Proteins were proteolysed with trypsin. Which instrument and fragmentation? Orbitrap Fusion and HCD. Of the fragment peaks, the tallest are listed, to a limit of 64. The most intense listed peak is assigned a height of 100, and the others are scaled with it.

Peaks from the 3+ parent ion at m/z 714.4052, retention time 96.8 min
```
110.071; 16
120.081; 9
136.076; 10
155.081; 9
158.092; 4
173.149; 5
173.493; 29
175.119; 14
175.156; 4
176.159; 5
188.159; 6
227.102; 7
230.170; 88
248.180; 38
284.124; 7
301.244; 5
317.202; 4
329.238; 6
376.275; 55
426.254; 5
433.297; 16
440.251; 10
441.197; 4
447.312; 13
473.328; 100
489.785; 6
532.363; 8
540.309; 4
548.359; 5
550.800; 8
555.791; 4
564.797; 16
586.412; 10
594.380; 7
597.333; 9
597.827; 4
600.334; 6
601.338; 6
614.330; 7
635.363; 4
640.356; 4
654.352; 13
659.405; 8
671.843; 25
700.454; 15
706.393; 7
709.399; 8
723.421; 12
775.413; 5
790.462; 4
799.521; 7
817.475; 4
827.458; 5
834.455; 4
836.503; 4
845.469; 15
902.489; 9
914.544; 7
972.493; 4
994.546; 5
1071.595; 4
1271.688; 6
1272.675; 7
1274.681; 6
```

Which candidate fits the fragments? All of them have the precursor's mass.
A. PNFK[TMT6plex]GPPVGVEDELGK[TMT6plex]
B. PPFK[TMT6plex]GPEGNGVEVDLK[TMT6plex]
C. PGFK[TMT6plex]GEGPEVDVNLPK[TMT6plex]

C, sequence PGFK[TMT6plex]GEGPEVDVNLPK[TMT6plex]. Counting the matched b and y ions gives 4 for A, 1 for B and 13 for C.

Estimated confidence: 0.99
Peak annotations: [(376.275, "y1 +K[TMT6plex]"), (473.328, "y2 +P"), (586.412, "y3 +L"), (700.454, "y4 +N"), (799.521, "y5 +V"), (914.544, "y6 +D"), (155.081, "b2 +PG"), (659.405, "b4 +FK[TMT6plex]"), (845.469, "b6 +GE"), (902.489, "b7 +G"), (564.797, "b9²⁺ +PE"), (614.330, "b10²⁺ +V"), (671.843, "b11²⁺ +D"), (640.356, "y10-NH3²⁺"), (827.458, "b6-H2O"), (555.791, "b9-H2O²⁺"), (817.475, "a6"), (227.102, "PE internal"), (284.124, "EGP internal"), (441.197, "PEVD internal"), (120.081, "imm(F)"), (230.170, "tag ion")]